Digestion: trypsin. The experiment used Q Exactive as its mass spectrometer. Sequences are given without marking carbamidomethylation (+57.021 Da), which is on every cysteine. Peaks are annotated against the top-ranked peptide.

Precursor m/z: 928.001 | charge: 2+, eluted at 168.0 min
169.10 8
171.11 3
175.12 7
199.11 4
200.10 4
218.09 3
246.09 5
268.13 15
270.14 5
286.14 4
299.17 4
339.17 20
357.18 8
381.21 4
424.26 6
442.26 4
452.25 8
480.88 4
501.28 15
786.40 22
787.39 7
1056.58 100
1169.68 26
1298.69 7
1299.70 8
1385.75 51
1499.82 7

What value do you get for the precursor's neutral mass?
M = (m/z − 1.00728) × 2 = 1853.987 Da.

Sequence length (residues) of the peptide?
17 residues.

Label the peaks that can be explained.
{"175.12": "y1", "1056.58": "y9", "1169.68": "y10", "1298.69": "y11", "1385.75": "y12", "169.10": "b2", "270.14": "b3", "357.18": "b4", "339.17": "b4-H2O", "452.25": "b5-H2O", "171.11": "internal PT-CO", "199.11": "internal PT", "268.13": "internal PTS-H2O", "286.14": "internal PTS", "1299.70": "y11 M+1"}

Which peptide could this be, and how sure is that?
APTSISELPGTVWVIER (0.99)

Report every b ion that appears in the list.
b2, b3 and b4.

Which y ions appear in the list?
y1, y9, y10, y11 and y12.

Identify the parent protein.
Ferric aerobactin receptor (PA4675, Q9HVC0), residues 43 to 59.